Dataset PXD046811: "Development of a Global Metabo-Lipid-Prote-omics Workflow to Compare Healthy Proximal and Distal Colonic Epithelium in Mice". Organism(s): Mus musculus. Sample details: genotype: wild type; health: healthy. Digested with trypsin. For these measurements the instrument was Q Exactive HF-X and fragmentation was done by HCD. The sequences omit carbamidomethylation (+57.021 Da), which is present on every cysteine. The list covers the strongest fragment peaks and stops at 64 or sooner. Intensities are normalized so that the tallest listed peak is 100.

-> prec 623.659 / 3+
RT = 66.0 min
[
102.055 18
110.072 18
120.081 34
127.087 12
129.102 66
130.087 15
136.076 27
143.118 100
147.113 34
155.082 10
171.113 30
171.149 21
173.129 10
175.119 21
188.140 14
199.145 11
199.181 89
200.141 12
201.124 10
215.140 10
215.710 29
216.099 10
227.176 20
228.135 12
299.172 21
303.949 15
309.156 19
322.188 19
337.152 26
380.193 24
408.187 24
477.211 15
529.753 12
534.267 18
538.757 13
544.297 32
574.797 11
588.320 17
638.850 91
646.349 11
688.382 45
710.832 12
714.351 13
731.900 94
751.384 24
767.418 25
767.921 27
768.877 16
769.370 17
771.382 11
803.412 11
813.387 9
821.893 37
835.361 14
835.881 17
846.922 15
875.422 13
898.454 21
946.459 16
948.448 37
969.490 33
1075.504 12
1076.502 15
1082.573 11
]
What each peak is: 175.119 -> y1 | 588.320 -> y5 | 751.384 -> y6 | 898.454 -> y7 | 969.490 -> y8 | 1082.573 -> y9 | 714.351 -> y12(2+) | 821.893 -> y14(2+) | 227.176 -> b2 | 813.387 -> y14-NH3(2+) | 769.370 -> b7-H2O | 199.181 -> a2 | 102.055 -> immonium E | 120.081 -> immonium F | 136.076 -> immonium Y
Leading candidate: LITNSEEIAFYNGNKR
Assignment confidence: almost certain
Modified residues: none; Calculated monoisotopic mass: 1867.9428 Da; Species: Mus musculus; Measured neutral mass: 1867.955 Da